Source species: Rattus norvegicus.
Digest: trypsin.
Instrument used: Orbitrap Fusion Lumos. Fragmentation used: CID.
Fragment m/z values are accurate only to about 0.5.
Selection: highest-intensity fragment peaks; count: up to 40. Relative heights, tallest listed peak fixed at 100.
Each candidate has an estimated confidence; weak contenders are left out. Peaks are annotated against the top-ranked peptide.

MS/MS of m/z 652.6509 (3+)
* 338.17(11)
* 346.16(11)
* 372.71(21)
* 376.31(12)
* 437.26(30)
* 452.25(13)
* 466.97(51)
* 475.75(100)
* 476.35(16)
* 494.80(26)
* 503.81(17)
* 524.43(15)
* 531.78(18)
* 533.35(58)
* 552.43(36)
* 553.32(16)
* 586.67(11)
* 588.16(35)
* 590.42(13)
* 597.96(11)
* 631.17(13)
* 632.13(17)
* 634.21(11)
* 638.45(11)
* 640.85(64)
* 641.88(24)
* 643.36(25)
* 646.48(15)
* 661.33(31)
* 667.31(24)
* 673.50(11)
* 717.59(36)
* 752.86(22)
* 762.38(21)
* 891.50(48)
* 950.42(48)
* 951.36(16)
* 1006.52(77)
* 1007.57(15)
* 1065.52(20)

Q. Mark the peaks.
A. 338.17 is y2 +YR; 452.25 is y3 +N; 553.32 is y4 +T; 667.31 is y5 +N; 950.42 is y7 +PW; 475.75 is y7++; 1065.52 is y8 +D; 533.35 is y8++; 597.96 is y9++ +E; 476.35 is b2 +[TMT6plex]-FV; 590.42 is b3 +N; 661.33 is b4 +A; 762.38 is b5 +T; 1006.52 is b7 +ED; 503.81 is b7++; 552.43 is b8++ +P; 752.86 is b11++ +WNT; 524.43 is y8-H2O++; 643.36 is b4-H2O; 494.80 is b7-H2O++; 891.50 is b6 or b13++; 951.36 is y7 13C; 1007.57 is b7 13C

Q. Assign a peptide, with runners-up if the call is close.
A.
1) [TMT6plex]-FVNATEDPWNTNYR: 99%

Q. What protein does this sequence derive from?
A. S-formylglutathione hydrolase (Esd, B0BNE5), residues 106 to 119.